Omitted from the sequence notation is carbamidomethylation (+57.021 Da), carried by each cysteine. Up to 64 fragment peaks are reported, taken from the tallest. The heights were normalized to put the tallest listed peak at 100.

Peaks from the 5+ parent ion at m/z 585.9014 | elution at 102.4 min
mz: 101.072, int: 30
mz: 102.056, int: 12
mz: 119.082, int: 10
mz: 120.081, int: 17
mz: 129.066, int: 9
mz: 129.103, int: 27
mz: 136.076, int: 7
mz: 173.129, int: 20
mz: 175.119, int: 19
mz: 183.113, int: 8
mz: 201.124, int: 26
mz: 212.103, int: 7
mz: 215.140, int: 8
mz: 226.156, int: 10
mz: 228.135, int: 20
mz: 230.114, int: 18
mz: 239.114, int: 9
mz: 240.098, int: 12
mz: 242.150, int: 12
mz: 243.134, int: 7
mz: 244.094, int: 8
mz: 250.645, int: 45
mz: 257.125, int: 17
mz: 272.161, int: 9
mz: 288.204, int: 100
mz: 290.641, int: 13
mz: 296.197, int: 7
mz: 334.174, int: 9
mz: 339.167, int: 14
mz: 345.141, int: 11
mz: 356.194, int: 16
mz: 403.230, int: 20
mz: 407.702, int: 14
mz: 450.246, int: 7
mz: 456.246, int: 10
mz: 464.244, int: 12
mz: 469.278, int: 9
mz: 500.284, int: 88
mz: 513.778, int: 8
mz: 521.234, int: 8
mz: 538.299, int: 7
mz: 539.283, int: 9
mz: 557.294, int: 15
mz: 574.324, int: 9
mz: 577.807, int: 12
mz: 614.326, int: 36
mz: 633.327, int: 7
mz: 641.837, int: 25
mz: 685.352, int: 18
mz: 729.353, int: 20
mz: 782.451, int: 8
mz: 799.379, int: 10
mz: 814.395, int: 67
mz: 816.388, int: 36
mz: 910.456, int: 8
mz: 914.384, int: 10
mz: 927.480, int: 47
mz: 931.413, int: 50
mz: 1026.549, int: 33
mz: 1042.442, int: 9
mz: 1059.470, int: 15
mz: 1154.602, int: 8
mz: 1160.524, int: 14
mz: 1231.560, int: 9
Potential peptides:
1) KPTETQELVQQVLSLATQDSDNPDLR [very strong]
Mods: none
Formula: C123H205N35O47
Monoisotopic mass: 2924.4727 Da
Mass error: -0.7 ppm
Precursor neutral mass: 2924.471 Da
Order not fixed by the main ion series: K1-P2, T3-E4, V12-L15
Marked peaks: [(101.072, "imm. Q"), (102.056, "imm. E"), (173.129, "int. LS-CO"), (175.119, "y(1)"), (183.113, "int. LS-H2O"), (201.124, "int. LS"), (212.103, "int. NP"), (215.140, "int. EL-CO"), (226.156, "b(2)"), (228.135, "int. VQ"), (230.114, "int. TQ"), (243.134, "int. EL"), (244.094, "int. QD"), (250.645, "y(4)^2+"), (257.125, "int. QQ"), (272.161, "int. SLA"), (288.204, "y(2)"), (334.174, "b(6)-H2O^2+"), (345.141, "int. TQD"), (356.194, "int. VQQ"), (403.230, "y(3)"), (407.702, "b(7)^2+"), (456.246, "b(4)"), (464.244, "b(8)^2+"), (469.278, "int. LVQQ"), (500.284, "y(4)"), (513.778, "b(9)^2+"), (521.234, "y(9)-H2O^2+"), (539.283, "b(5)-H2O"), (557.294, "b(5)"), (577.807, "b(10)^2+"), (614.326, "y(5)"), (633.327, "b(11)-NH3^2+"), (641.837, "b(11)^2+"), (685.352, "b(6)"), (729.353, "y(6)"), (814.395, "b(7)"), (816.388, "y(7)"), (910.456, "b(8)-NH3"), (914.384, "y(8)-NH3"), (927.480, "b(8)"), (931.413, "y(8)"), (1026.549, "b(9)"), (1042.442, "y(9)-NH3"), (1059.470, "y(9)"), (1154.602, "b(10)"), (1160.524, "y(10)"), (1231.560, "y(11)")]

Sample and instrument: Organism of origin: Homo sapiens. Sample conditions: material: kidney tissue; method: LC-MS/MS, Q Exactive HF. Digested with trypsin. Note that fragmentation was by HCD.